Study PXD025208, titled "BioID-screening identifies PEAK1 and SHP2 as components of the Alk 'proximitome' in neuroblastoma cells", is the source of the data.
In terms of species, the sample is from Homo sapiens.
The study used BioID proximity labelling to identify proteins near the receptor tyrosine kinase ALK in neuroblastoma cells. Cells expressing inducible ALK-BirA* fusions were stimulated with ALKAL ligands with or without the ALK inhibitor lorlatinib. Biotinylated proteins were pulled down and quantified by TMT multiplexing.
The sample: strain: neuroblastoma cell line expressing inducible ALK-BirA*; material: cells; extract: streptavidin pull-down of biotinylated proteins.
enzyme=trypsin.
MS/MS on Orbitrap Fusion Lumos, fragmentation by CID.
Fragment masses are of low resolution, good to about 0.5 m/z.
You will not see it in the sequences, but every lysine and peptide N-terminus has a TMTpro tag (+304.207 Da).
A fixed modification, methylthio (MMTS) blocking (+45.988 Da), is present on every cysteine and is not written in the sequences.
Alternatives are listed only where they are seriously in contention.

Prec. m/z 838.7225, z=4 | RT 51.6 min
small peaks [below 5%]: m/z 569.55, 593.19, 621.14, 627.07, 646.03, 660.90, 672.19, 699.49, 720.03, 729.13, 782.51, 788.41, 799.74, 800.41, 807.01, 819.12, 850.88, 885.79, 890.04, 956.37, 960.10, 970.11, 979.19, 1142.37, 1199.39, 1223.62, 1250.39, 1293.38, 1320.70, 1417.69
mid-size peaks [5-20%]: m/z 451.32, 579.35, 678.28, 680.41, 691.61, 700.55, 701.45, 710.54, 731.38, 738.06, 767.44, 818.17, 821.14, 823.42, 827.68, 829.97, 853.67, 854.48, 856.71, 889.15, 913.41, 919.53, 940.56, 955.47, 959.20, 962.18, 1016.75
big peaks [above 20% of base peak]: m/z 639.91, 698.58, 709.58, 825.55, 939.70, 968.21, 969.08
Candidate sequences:
* VLGQSSSKPAAAATGPPPGNTSSTQK: very strong, 99%
Mods: only the fixed ones
Chemical formula: C126[13C]21H246N34[15N]6O47
Mass error: -0.2 ppm
Explained intensity: 59%
Source protein: Activity-dependent neuroprotector homeobox protein (ADNP, Q9H2P0)
Residues: 420-445
Taxon: Homo sapiens
Residues whose order the peaks leave open: V1-K8, P9-A10, P18-G19, T21-S22
Annotation: 451.32 y1, 579.35 y2, 680.41 y3, 767.44 y4, 955.47 y6, 1223.62 y9, 1320.70 y10, 660.90 y10++, 1417.69 y11, 709.58 y11++, 788.41 y13++, 979.19 y18++, 698.58 b8++, 782.51 b10++, 818.17 b11++, 853.67 b12++, 889.15 b13++, 939.70 b14++, 968.21 b15++, 1016.75 b16++, 1142.37 b19++, 1199.39 b20++, 1293.38 b22++, 959.20 b15-H2O++, 738.06 y12++ or b9-H2O++, 956.37 y6 isotope